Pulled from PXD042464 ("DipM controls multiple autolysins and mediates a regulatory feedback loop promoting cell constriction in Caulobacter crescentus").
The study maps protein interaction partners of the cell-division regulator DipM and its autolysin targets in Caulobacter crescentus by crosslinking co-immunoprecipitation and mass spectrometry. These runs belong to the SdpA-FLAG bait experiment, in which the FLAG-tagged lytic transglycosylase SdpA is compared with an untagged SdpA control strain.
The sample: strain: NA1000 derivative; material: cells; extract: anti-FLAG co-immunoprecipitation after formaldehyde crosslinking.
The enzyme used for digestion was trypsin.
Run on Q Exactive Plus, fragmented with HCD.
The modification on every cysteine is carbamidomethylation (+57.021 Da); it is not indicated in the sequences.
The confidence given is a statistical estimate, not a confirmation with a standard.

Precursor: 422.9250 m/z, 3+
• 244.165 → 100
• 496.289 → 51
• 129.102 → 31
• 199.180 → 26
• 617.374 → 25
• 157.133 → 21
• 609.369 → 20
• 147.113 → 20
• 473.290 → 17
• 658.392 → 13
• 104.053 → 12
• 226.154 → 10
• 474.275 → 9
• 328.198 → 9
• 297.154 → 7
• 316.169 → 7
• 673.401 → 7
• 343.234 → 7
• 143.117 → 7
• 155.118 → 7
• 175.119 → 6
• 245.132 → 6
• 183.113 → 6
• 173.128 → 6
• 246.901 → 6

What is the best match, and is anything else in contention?
KAAGPALALMVPK
Confidence in the match: high

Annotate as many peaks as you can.
imm M at 104.053, y1-H2O at 129.102, y1 at 147.113, b2-NH3 at 183.113, y2-H2O at 226.154, y2 at 244.165, internal LM at 245.132, internal AAGP at 297.154, internal ALM at 316.169, b4 at 328.198, y3 at 343.234, y4 at 474.275, b6 at 496.289, b7 at 609.369, y6 at 658.392

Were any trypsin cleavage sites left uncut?
1 left uncut: after K1.

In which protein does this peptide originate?
DUF2987 domain-containing protein (CCNA_02338, A0A0H3C8T8), residues 153 to 165.

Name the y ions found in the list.
y1, y2, y3, y4 and y6.

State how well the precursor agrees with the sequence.
The m/z should be 422.9249 in theory, so the error is +0.2 ppm.